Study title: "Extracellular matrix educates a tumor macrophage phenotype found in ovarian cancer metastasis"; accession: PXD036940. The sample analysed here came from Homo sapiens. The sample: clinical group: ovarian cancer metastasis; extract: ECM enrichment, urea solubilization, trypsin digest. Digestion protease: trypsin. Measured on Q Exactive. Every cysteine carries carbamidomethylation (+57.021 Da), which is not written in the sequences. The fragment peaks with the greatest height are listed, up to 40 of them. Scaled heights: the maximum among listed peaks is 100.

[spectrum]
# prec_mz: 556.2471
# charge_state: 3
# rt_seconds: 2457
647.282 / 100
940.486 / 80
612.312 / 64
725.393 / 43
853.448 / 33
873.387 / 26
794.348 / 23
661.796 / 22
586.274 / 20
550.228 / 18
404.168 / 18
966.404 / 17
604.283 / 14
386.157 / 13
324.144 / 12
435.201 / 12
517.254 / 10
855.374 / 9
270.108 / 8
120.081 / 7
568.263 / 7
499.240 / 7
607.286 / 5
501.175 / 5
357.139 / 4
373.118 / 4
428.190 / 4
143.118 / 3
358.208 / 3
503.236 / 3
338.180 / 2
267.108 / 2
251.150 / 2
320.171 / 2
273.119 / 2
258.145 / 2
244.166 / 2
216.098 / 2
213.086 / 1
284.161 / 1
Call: EHHISPGDFPDCQK
Confidence in the match: 99%
Mods: only the fixed ones; Molecular formula: C71H103N21O24S; Calculated mass: 1665.7206 Da; Precursor mass error: -0.6 ppm; Explained intensity: 56%; Backbone bonds with an ion: 9 of 13; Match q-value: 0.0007; From protein: EH domain-containing protein 2 (EHD2, Q9NZN4); Residues: 345-358; Observed mass: 1665.719 Da; Specificity: one end was not made by the enzyme
Fragment matches: y5 = 647.282 | b8 = 873.387 | y6 = 794.348 | b5-H2O = 586.274 | y4 = 550.228 | b3 = 404.168 | y8 = 966.404 | b5 = 604.283 | b3-H2O = 386.157 | y5²⁺ = 324.144 | y3 = 435.201 | b4 = 517.254 | b8-H2O = 855.374 | int PGD = 270.108 | imm F = 120.081 | b4-H2O = 499.240 | int PDCQ = 501.175 | int SPGD = 357.139 | int PDC = 373.118 | b8-H2O²⁺ = 428.190 | int HIS = 338.180 | b2 = 267.108 | int HI = 251.150 | int HIS-H2O = 320.171 | y2-NH3 = 258.145 | int PD = 213.086